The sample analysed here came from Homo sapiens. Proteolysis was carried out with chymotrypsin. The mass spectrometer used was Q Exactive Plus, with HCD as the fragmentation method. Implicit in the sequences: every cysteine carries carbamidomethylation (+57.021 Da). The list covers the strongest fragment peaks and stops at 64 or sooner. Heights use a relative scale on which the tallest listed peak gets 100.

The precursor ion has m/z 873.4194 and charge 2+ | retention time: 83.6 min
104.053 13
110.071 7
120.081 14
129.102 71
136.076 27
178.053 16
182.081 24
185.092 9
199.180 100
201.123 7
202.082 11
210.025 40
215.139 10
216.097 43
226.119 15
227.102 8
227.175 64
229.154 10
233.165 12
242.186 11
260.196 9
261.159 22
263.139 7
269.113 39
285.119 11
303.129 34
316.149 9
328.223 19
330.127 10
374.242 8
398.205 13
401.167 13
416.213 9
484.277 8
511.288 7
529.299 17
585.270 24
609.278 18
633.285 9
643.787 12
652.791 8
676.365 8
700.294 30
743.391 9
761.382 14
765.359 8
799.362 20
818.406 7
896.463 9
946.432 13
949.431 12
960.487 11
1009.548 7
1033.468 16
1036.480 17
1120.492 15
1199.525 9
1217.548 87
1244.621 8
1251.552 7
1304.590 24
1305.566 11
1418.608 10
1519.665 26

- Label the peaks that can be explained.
  104.053: Imm-M
120.081: Imm-F
136.076: Imm-Y
182.081: y1
185.092: int(SP)
199.180: a2
202.082: int(NS)
215.139: int(IT)
216.097: int(TN)
227.175: b2
269.113: y2
285.119: int(TNS-H2O)
303.129: int(TNS)
328.223: b3
416.213: int(ITNS)
511.288: b5-H2O
529.299: b5
585.270: y5
609.278: y11²⁺
633.285: int(PSSFVD)
643.787: y12-H2O²⁺
652.791: y12²⁺
700.294: y6
799.362: y7
946.432: y8
1033.468: y9
1120.492: y10
1199.525: y11-H2O
1217.548: y11
1304.590: y12
1418.608: y13
1519.665: y14

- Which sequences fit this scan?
  LITNSPSSFVDKGMSY [high]